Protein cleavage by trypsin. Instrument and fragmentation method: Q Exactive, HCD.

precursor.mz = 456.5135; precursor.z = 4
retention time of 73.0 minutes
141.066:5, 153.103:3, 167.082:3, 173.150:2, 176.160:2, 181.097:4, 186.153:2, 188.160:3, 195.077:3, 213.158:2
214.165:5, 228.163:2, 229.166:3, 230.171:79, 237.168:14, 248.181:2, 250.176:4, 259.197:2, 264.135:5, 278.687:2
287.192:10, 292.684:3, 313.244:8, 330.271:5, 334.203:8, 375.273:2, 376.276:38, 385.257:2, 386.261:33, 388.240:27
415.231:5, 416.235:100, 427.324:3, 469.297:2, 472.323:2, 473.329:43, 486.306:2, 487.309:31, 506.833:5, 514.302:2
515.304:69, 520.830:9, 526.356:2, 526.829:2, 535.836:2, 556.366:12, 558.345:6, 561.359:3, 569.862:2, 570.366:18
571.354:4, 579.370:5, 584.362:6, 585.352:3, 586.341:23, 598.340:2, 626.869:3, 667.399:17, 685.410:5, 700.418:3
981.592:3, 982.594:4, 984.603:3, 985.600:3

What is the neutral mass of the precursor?
Take the m/z, subtract 1.00728, multiply what remains by 4, and you get 1822.025 Da.

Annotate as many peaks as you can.
y1 +K(+229.16) (376.28), y2 +P (473.33), y2²⁺ (237.17), b1 +(+229.16)-G (287.19), b2 +E (416.24), b3 +V (515.30), b4 +A (586.34), b6²⁺ +PK(+229.16) (520.83), b7²⁺ +E (585.35), y3-H3PO4 (556.37), y3-H3PO4²⁺ (278.69), y4-H3PO4 (685.41), y6-H3PO4²⁺ (570.37), b8-H3PO4²⁺ (626.87), a1 (259.20), a2 (388.24), a3 (487.31), a4 (558.35), int APK(+229.16) (526.36), int PK(+229.16)E (584.36), whole tag (230.17)

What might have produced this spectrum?
- (+229.16)-GEVAPK(+229.16)ET(+79.97)PK(+229.16), near certain

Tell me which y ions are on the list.
y1 and y2.

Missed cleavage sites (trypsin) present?
Cleavage was missed after K6, for a total of 1.

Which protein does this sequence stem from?
MARCKS-related protein (Marcksl1, P28667), residues 78 to 87.